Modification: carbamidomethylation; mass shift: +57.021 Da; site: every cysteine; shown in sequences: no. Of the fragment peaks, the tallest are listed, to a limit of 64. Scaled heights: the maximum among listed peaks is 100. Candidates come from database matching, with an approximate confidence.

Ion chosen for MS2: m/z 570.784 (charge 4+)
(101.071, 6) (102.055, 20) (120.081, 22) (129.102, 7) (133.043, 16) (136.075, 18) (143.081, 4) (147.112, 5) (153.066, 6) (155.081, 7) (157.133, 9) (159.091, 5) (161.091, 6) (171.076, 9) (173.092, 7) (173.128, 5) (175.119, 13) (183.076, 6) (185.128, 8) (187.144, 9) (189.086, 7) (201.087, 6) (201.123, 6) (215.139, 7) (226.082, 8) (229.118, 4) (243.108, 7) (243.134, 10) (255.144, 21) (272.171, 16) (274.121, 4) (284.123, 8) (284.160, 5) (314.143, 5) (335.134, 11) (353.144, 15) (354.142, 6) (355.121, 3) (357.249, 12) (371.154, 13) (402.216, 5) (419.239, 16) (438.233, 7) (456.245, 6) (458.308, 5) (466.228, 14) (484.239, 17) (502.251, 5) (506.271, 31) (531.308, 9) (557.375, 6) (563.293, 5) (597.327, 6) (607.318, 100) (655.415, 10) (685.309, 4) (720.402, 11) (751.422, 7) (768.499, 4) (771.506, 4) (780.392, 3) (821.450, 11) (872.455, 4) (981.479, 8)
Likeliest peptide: EATSILEENQALCTITSFPR
Reliability: firm, 99%
Formula: C97H158N26O35S | Monoisotopic mass: 2279.1104 Da | Matched intensity: 69% | Bond coverage: 10 of 19 | Taxon: Homo sapiens | Neutral mass: 2279.107 Da
Assigned peaks: 175.119: y1 | 272.171: y2 | 419.239: y3 | 506.271: y4 | 607.318: y5 | 720.402: y6 | 821.450: y7 | 981.479: y8 | 201.087: b2 | 502.251: b5 | 255.144: y2-NH3 | 402.216: y3-NH3 | 183.076: b2-H2O | 284.123: b3-H2O | 371.154: b4-H2O | 484.239: b5-H2O | 597.327: b6-H2O | 102.055: a1 | 173.092: a2 | 157.133: int(AL-CO) | 161.091: int(TS-CO) | 171.076: int(TS-H2O) | 173.128: int(SI-CO) | 185.128: int(AL) | 187.144: int(TI-CO) | 189.086: int(TS) | 201.123: int(SI) | 215.139: int(TI) | 243.108: int(NQ) | 243.134: int(LE) | 274.121: int(LC) | 314.143: int(NQA) | 101.071: Q immonium | 120.081: F immonium | 133.043: C(cam) immonium

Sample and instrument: The sample was taken from Homo sapiens. The sample: run type: fraction series; strain: MHCC97H; material: cells; health: hepatocellular carcinoma; method: Q Exactive, data-dependent LC-MS/MS. Acquired with HCD fragmentation.